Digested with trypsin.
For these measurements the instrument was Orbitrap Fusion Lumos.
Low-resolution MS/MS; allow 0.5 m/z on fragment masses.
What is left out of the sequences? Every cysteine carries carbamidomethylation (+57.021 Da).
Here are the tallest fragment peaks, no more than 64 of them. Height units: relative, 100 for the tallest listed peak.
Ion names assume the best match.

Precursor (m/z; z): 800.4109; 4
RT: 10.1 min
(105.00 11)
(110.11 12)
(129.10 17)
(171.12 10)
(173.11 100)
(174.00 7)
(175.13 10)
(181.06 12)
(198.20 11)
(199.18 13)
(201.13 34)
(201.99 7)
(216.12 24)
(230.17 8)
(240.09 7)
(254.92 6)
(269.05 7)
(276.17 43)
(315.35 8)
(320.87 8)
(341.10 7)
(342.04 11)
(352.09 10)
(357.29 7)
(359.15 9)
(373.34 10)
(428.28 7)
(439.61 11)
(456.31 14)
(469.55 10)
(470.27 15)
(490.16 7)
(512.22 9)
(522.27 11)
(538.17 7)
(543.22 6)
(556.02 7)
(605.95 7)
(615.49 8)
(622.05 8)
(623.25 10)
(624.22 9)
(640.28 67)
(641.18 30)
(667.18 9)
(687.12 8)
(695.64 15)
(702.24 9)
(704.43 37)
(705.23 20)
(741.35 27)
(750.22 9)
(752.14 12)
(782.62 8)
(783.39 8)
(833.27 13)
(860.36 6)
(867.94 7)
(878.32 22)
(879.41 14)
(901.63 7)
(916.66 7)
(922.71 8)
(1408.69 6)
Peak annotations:
175.13	y1
359.15	y3
543.22	y5
640.28	y6
320.87	y6(2+)
741.35	y7
878.32	y8
439.61	y8(2+)
704.43	y13(2+)
782.62	y15(2+)
522.27	y15(3+)
201.13	b2
702.24	b7
341.10	y3-18
342.04	y3-17
428.28	y4-18
623.25	y6-17
860.36	y8-18
173.11	a2
833.27	y16(2+) or y24(3+)
110.11	immonium H
641.18	y6 isotope
879.41	y8 isotope
Proposed sequence: SLSQGTQLPSHVTPTTGVPTMSLHTPPSPSR
Conf.: highly likely, 90%
Other contenders: n/a
Modifications: none; Formula: C137H224N40O46S; Theoretical neutral mass: 3197.6139 Da; Error: +0.2 ppm; Cleavages seen: 10 of 30; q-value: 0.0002; Observed mass: 3197.614 Da